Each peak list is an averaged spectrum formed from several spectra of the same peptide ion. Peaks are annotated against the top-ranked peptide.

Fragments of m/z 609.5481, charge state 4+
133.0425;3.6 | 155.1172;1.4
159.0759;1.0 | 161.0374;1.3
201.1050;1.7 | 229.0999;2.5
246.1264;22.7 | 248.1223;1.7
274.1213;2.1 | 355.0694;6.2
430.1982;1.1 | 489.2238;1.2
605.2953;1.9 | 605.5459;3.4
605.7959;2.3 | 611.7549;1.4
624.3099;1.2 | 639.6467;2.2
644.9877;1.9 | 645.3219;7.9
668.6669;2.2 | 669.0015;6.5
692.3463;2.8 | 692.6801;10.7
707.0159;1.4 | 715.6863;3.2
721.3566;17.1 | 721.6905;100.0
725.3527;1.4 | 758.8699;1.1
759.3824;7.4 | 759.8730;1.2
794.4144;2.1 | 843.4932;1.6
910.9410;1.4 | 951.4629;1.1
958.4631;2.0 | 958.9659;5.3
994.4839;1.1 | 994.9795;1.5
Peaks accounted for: 624.3099 y(6)+ | 794.4144 y(8)+ +GL | 758.8699 y(14)++ | 644.9877 y(17)+++ +PYR | 668.6669 y(18)+++ +A | 692.3463 y(19)+++ +A | 721.3566 y(20)+++ +S | 274.1213 b(2)+ +C(cam)I | 725.3527 b(20)+++ | 958.4631 b(9)-H2O+ | 133.0425 a(1)+ | 246.1264 a(2)+ | 605.2953 p-NH3++++ | 605.5459 p-NH3++++ 13C | 605.7959 p-NH3++++ 13C2
Suggested sequence: C(cam)ISAAPYRGVSC(cam)YRGLTGFGSR
Certainty: 0.90
PTMs: carbamidomethylation on C1 and carbamidomethylation on C12
Chemical formula: C104H163N33O31S2
Calculated mass: 2434.1634 Da
Taxon: Homo sapiens

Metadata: The biological source of the sample is Homo sapiens. Fragmentation: HCD.